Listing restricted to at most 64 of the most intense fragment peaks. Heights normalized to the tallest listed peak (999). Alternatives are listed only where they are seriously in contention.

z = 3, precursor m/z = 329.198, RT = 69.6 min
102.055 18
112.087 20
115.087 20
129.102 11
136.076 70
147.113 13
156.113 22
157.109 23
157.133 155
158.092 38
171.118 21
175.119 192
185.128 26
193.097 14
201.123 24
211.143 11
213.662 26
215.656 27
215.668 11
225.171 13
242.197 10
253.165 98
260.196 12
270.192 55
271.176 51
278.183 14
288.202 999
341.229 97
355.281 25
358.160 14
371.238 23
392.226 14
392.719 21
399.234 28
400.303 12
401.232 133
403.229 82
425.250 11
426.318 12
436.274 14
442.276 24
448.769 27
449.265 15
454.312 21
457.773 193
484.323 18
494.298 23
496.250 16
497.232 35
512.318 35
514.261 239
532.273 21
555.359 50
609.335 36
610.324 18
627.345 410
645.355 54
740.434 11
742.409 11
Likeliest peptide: ALRLEDIR
Probability correct: 0.50
Other possibilities: ALRLEDLR (confidence 0.50)
What each peak is for the first candidate:
  175.119 y1+
  288.202 y2+
  403.229 y3+
  532.273 y4+
  645.355 y5+
  401.232 y6++
  457.773 y7++
  185.128 b2+
  341.229 b3+
  171.118 b3++
  454.312 b4+
  157.109 y1-H2O+
  158.092 y1-NH3+
  270.192 y2-H2O+
  271.176 y2-NH3+
  514.261 y4-H2O+
  627.345 y5-H2O+
  392.226 y6-H2O++
  392.719 y6-NH3++
  448.769 y7-H2O++
  449.265 y7-NH3++
  157.133 a2+
  426.318 a4+
  358.160 internal LED
  399.234 internal RLE
  512.318 internal LRLE
  102.055 imm. E
  112.087 imm. R-NH3

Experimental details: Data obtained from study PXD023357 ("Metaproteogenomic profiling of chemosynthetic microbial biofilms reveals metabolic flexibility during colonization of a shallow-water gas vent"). The sample: organism: microbial mat metagenome (Epsilon- and Gammaproteobacteria); material: filamentous microbial biofilm; setting: shallow-water marine gas vent, about 3 m depth; extract: total protein, Laemmli buffer and urea, in-gel trypsin digest; method: label-free nanoLC-MS/MS, C18, Q Exactive HF, data-dependent acquisition. Proteins were cut into peptides with trypsin.